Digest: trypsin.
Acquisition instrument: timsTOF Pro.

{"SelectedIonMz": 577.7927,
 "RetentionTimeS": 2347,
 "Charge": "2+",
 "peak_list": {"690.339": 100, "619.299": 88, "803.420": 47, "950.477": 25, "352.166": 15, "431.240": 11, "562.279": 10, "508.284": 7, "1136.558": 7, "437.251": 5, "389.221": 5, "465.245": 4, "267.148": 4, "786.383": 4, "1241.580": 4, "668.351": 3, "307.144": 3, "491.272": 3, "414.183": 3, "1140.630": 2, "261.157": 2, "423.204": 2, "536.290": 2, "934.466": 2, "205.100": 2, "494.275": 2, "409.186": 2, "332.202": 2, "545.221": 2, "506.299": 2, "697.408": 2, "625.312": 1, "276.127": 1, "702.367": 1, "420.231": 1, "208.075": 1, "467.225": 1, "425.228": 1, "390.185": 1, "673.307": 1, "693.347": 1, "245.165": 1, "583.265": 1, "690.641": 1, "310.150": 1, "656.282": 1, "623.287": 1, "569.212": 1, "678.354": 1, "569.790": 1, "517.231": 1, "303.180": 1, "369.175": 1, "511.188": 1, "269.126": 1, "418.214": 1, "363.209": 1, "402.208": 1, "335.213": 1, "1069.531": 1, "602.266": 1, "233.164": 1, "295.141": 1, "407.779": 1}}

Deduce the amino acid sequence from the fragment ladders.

With a charge of 2+, the precursor at m/z 577.7927 amounts to 1153.571 Da as a neutral molecule.

Start at 19.018 (water plus a proton) and follow the y series from the C-terminus:
y2 303.180: +284.162 = a gap that could be Q + R
y3 431.240: +128.060 = Q
y4 562.279: +131.039 = M
y5 619.299: +57.020 = G
y6 690.339: +71.040 = A
y7 803.420: +113.081 = L/I
y8 950.477: +147.057 = F
Gap from the last y ion to MH+: 204.10 = a gap that could be F + G

Stepping through the b ions from the N-terminus, beginning from a proton (1.007):
b2 205.100: +204.093 = a gap that could be F + G
b3 352.166: +147.066 = F
b4 465.245: +113.079 = L/I
b5 536.290: +71.045 = A

Partial sequence: [204.093 Da]FLAGMQ[284.162 Da]. Leu and Ile weigh the same, so both are written L.

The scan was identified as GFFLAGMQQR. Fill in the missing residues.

204.093: GF, 204.090 by calculation
284.162: QR, 284.160 by calculation
The whole peptide comes to 1153.570 Da, against 1153.571 measured.

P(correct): 0.99
Ions assigned: 205.100 (b(2)+) | 303.180 (y(2)+) | 310.150 (y(5)++) | 352.166 (b(3)+) | 389.221 (internal-FLAG) | 402.208 (y(7)++) | 431.240 (y(3)+) | 465.245 (b(4)+) | 467.225 (y(8)-NH3++) | 536.290 (b(5)+) | 562.279 (y(4)+) | 602.266 (y(5)-NH3+) | 619.299 (y(5)+) | 673.307 (y(6)-NH3+) | 690.339 (y(6)+) | 786.383 (y(7)-NH3+) | 803.420 (y(7)+) | 950.477 (y(8)+)